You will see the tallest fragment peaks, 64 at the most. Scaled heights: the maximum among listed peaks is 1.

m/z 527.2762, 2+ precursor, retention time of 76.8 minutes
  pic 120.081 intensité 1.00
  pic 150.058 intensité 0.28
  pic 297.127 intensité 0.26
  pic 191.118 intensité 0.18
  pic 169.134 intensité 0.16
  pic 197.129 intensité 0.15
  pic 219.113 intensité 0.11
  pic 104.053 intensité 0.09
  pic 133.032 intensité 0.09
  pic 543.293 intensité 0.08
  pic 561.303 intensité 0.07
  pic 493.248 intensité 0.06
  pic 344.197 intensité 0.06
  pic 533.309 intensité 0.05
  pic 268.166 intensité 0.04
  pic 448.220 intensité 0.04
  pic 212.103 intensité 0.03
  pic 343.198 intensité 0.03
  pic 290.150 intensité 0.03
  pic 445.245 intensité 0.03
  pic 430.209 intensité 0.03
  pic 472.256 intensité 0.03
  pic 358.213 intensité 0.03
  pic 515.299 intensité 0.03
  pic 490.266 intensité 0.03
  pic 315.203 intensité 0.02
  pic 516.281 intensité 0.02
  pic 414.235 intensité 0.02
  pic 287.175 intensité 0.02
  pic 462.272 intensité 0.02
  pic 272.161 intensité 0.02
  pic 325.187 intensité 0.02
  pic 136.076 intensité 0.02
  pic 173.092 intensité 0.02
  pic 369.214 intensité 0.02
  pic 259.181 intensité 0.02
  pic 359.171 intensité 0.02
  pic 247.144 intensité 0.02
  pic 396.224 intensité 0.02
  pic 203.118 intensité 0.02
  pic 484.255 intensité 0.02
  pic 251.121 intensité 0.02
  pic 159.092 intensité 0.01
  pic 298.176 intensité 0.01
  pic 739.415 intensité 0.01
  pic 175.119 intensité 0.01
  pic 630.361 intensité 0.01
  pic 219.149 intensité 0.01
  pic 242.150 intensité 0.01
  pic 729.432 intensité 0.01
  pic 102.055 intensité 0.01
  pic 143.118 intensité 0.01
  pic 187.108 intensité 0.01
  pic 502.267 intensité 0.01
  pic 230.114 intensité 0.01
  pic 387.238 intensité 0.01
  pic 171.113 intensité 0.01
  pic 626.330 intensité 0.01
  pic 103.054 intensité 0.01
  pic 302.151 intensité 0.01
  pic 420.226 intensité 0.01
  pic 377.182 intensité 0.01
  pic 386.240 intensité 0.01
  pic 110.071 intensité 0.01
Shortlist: {"AFATGLPVFM": "99%"}
Mods: none
Monoisotopic mass: 1052.5365 Da
Mass error: +1.3 ppm
Cleavages seen: 6 of 9
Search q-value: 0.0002
Peptide ends: one end was not made by the enzyme
Residues whose order the peaks leave open: A1-F2, T4-G5, P7-V8
Assignments: 120.08 -> Imm-F, 150.06 -> y1, 297.13 -> y2, 191.12 -> a2, 169.13 -> int(PV-CO), 197.13 -> int(PV), 219.11 -> b2, 104.05 -> Imm-M, 543.29 -> b6-H2O, 561.30 -> b6, 493.25 -> y4, 344.20 -> int(PVF), 533.31 -> a6, 268.17 -> int(GLP), 448.22 -> b5, 212.10 -> int(ATG-H2O), 343.20 -> int(ATGL), 290.15 -> b3, 430.21 -> b5-H2O, 272.16 -> int(TGL), 173.09 -> int(AT), 369.21 -> int(TGLP), 247.14 -> int(VF), 739.42 -> b8-H2O, 219.15 -> int(VF-CO), 143.12 -> int(GL-CO), 230.11 -> int(ATG), 171.11 -> int(GL), 420.23 -> a5, 377.18 -> int(FATG)

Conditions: The sample was digested using trypsin. MS2 fragmentation method: HCD.